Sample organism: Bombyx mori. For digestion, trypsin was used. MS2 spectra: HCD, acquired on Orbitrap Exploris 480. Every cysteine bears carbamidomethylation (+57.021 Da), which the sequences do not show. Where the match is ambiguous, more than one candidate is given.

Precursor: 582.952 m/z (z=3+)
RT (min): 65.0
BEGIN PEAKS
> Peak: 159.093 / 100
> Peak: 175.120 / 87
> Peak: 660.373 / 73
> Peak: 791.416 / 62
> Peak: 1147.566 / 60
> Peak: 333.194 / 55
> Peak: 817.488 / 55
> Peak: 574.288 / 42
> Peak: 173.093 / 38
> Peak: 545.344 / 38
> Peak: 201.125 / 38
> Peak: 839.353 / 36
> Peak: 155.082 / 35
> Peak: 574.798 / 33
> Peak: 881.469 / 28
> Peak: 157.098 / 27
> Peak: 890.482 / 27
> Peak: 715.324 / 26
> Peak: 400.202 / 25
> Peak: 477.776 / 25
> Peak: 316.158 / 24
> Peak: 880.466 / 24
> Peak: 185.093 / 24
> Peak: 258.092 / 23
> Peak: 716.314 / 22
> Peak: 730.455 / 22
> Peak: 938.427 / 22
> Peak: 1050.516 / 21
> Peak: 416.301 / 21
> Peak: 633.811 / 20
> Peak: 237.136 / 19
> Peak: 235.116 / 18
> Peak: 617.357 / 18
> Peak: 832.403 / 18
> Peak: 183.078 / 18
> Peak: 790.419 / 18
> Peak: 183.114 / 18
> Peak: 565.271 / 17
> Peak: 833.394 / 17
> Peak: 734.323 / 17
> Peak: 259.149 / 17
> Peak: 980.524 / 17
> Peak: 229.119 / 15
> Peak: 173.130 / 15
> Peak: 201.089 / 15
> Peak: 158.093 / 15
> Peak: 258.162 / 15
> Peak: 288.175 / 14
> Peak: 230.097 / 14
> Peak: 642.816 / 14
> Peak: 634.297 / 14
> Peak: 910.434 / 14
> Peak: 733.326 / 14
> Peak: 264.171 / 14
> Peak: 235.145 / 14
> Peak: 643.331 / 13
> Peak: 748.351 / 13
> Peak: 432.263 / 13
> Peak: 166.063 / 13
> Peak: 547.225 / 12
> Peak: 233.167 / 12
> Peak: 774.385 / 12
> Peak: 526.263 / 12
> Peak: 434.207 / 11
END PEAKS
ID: EAYVHPCVMDELKR, 99%
Modified residues: only the fixed ones
Formula: C75H119N21O23S2
Intensity explained: 44%
Cleavages seen: 10 of 13
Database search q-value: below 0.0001
Organism: Bombyx mori
Residues the ladder does not order: E1-A2, Y3-V4, L12-K13
Annotation:
BEGIN PEAKS
> Peak: 159.093 / 100 ?
> Peak: 175.120 / 87 y1
> Peak: 660.373 / 73 y5
> Peak: 791.416 / 62 y6
> Peak: 1147.566 / 60 y9
> Peak: 333.194 / 55 ?
> Peak: 817.488 / 55 ?
> Peak: 574.288 / 42 y9^2
> Peak: 173.093 / 38 a2
> Peak: 545.344 / 38 y4
> Peak: 201.125 / 38 ?
> Peak: 839.353 / 36 b7-H2O
> Peak: 155.082 / 35 ?
> Peak: 574.798 / 33 ?
> Peak: 881.469 / 28 ?
> Peak: 157.098 / 27 ?
> Peak: 890.482 / 27 y7
> Peak: 715.324 / 26 ?
> Peak: 400.202 / 25 internal-YVH
> Peak: 477.776 / 25 ?
> Peak: 316.158 / 24 ?
> Peak: 880.466 / 24 ?
> Peak: 185.093 / 24 ?
> Peak: 258.092 / 23 internal-PC
> Peak: 716.314 / 22 ?
> Peak: 730.455 / 22 ?
> Peak: 938.427 / 22 b8-H2O
> Peak: 1050.516 / 21 y8
> Peak: 416.301 / 21 y3
> Peak: 633.811 / 20 y10-H2O^2
> Peak: 237.136 / 19 internal-VH
> Peak: 235.116 / 18 ?
> Peak: 617.357 / 18 ?
> Peak: 832.403 / 18 ?
> Peak: 183.078 / 18 b2-H2O
> Peak: 790.419 / 18 ?
> Peak: 183.114 / 18 ?
> Peak: 565.271 / 17 ?
> Peak: 833.394 / 17 ?
> Peak: 734.323 / 17 ?
> Peak: 259.149 / 17 ?
> Peak: 980.524 / 17 ?
> Peak: 229.119 / 15 ?
> Peak: 173.130 / 15 ?
> Peak: 201.089 / 15 b2
> Peak: 158.093 / 15 y1-NH3
> Peak: 258.162 / 15 ?
> Peak: 288.175 / 14 ?
> Peak: 230.097 / 14 internal-PC-CO
> Peak: 642.816 / 14 y10^2
> Peak: 634.297 / 14 ?
> Peak: 910.434 / 14 ?
> Peak: 733.326 / 14 ?
> Peak: 264.171 / 14 y4-H2O^2
> Peak: 235.145 / 14 ?
> Peak: 643.331 / 13 ?
> Peak: 748.351 / 13 ?
> Peak: 432.263 / 13 ?
> Peak: 166.063 / 13 ?
> Peak: 547.225 / 12 ?
> Peak: 233.167 / 12 ?
> Peak: 774.385 / 12 y6-NH3
> Peak: 526.263 / 12 ?
> Peak: 434.207 / 11 ?
END PEAKS